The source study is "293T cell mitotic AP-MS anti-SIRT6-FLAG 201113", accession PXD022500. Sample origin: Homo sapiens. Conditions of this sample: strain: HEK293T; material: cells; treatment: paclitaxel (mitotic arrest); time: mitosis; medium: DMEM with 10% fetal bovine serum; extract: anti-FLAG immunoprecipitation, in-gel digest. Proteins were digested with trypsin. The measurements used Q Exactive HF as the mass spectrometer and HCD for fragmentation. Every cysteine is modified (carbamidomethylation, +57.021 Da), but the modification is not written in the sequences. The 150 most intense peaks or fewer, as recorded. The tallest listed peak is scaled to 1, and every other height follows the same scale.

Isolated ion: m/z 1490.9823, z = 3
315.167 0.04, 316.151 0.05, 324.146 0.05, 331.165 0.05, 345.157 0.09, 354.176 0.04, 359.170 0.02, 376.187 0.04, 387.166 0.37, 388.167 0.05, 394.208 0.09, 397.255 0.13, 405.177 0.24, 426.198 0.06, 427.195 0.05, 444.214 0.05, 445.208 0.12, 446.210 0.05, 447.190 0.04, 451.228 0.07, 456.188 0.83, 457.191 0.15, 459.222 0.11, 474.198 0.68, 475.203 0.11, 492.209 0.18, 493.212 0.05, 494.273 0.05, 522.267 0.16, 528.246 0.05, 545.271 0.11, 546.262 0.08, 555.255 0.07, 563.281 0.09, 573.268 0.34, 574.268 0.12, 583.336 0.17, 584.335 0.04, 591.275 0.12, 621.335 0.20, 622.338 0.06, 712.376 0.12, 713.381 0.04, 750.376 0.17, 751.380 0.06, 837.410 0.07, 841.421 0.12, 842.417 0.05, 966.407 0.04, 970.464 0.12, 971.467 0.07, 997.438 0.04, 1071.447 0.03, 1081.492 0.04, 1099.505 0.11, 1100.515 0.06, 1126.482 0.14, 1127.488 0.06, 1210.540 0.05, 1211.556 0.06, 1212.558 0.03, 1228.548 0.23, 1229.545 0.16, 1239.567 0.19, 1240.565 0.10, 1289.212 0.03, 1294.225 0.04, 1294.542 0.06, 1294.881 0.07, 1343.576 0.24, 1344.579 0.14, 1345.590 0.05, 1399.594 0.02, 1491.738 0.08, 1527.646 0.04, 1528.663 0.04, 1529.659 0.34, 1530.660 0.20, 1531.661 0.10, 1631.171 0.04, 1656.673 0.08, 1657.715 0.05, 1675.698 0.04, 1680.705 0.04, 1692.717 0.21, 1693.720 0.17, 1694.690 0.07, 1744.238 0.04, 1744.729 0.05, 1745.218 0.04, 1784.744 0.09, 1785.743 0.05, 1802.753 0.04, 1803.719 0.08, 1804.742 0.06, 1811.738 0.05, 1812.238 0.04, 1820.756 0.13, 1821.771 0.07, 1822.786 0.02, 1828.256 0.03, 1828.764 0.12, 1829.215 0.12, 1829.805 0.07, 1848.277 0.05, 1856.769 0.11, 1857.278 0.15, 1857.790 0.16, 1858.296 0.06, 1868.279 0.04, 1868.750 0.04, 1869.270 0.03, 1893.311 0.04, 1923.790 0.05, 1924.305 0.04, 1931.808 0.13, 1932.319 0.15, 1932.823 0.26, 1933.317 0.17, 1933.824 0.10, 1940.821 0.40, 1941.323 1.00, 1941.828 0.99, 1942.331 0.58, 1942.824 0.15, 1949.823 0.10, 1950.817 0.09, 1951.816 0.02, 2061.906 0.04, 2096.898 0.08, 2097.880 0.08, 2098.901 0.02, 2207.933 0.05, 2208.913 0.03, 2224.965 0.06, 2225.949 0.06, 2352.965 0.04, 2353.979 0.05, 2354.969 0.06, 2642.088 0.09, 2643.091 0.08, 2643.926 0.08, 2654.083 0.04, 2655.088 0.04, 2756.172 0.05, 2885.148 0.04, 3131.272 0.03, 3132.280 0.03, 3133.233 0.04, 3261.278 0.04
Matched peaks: 397.255 (y3 +HLK); 583.336 (y4 +W); 712.376 (y5 +E); 841.421 (y6 +E); 970.464 (y7 +E); 1099.505 (y8 +E); 1228.548 (y9 +E); 1343.576 (y10 +D); 1529.659 (y11 +W); 1692.717 (y12 +Y); 1949.823 (y14 +EQ); 2096.898 (y15 +F); 2224.965 (y16 +Q); 2642.088 (y19 +CQE); 3131.272 (y23); 1744.238 (y27²⁺); 1828.256 (y29²⁺ +PA); 1856.769 (y30²⁺ +G); 1940.821 (y32²⁺ +PA); 405.177 (b3 +EFQ); 492.209 (b4 +S); 591.275 (b5 +V); 1081.492 (y8-H2O); 1210.540 (y9-H2O); 1675.698 (y12-NH3); 1802.753 (y13-H2O); 1931.808 (y14-H2O); 966.407 (y14-H2O²⁺); 2207.933 (y16-NH3); 1848.277 (y30-NH3²⁺); 387.166 (b3-H2O); 474.198 (b4-H2O); 573.268 (b5-H2O); 563.281 (a5); 315.167 (int QSV); 316.151 (int VES); 324.146 (int WH); 394.208 (int PAGPA); 451.228 (int PAGPAG); 388.167 (b3-H2O isotope); 475.203 (b4-H2O isotope); 493.212 (b4 isotope); 574.268 (b5-H2O isotope); 584.335 (y4 isotope); 713.381 (y5 isotope); 842.417 (y6 isotope); 971.467 (y7 isotope); 1100.515 (y8 isotope); 1229.545 (y9 isotope); 1344.579 (y10 isotope); 1345.590 (y10 2nd isotope); 1530.660 (y11 isotope); 1531.661 (y11 2nd isotope); 1693.720 (y12 isotope); 1744.729 (y27²⁺ isotope); 1745.218 (y27²⁺ 2nd isotope); 1828.764 (y29²⁺ isotope); 1857.278 (y30²⁺ isotope); 1857.790 (y30²⁺ 2nd isotope); 1858.296 (y30²⁺ 3rd isotope); 1932.823 (y14-H2O isotope); 1933.824 (y14-H2O 2nd isotope); 1941.323 (y32²⁺ isotope); 1941.828 (y32²⁺ 2nd isotope); 1942.331 (y32²⁺ 3rd isotope); 1950.817 (y14 isotope); 1951.816 (y14 2nd isotope); 2643.091 (y19 isotope); 3132.280 (y23 isotope)
Best candidate: EFQSVPAGPAGAVESCEICQEQFEQYWDEEEEEWHLK
P(correct): 0.99
PTMs: only the fixed ones | Error: +5.5 ppm | Bond coverage: 21 of 36 | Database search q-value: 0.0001 | Protein's organism: Homo sapiens | Neutral mass: 4469.925 Da